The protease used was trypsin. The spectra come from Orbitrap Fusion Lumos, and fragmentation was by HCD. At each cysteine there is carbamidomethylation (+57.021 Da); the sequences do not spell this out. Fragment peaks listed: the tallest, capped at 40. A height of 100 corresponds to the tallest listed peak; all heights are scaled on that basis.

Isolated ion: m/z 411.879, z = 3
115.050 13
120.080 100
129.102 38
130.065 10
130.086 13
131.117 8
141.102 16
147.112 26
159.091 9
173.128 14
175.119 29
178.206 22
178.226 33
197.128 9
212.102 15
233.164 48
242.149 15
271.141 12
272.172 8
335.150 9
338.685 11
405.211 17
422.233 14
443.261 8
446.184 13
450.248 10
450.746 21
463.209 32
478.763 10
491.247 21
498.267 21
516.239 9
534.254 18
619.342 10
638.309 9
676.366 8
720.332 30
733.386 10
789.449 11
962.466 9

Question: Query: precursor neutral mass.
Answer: First m/z − 1.00728, then × 3: 1232.615 Da.

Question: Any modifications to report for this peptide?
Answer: Yes. What should be reported: a diglycine remnant of ubiquitin on K4.

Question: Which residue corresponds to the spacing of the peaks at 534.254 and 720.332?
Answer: That is a gap of 186.078, so it matches tryptophan (W) (residue mass 186.079).

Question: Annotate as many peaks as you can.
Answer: 159.091 = Imm-W, 175.119 = y1, 405.211 = y3, 516.239 = y4-H2O, 534.254 = y4, 720.332 = y5, 962.466 = y6

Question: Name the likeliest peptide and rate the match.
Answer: ASLK[+114.0429]WETER 99%

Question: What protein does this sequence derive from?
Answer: Vacuolar-sorting protein SNF8 (SNF8, Q96H20), residues 200 to 208.

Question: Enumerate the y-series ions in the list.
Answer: y1, y3, y4, y5 and y6.